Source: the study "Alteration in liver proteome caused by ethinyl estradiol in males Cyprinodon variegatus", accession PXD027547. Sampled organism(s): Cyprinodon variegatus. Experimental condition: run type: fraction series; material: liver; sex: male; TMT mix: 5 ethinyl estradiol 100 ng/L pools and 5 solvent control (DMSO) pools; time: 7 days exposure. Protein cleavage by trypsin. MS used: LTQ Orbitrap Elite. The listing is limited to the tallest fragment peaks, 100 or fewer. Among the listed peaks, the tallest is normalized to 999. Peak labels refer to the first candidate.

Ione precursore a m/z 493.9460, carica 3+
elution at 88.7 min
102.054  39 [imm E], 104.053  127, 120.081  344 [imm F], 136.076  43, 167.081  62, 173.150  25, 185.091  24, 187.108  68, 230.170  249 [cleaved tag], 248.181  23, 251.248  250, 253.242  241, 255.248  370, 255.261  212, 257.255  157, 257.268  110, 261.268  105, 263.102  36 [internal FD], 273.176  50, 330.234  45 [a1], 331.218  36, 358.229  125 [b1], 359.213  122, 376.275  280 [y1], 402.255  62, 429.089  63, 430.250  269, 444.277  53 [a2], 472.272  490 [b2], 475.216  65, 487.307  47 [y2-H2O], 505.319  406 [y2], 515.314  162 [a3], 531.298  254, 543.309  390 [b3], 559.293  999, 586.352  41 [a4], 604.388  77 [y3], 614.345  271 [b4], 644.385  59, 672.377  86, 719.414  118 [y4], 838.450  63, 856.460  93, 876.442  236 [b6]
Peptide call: [TMT6plex]-QNAAFDVEK[TMT6plex] (0.99)
Elemental formula: C60[13C]8H108N14[15N]2O20; Calculated mass: 1478.8135 Da; Error: +1.8 ppm; Bond coverage: 8 of 8; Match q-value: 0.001; Order taken from the database: none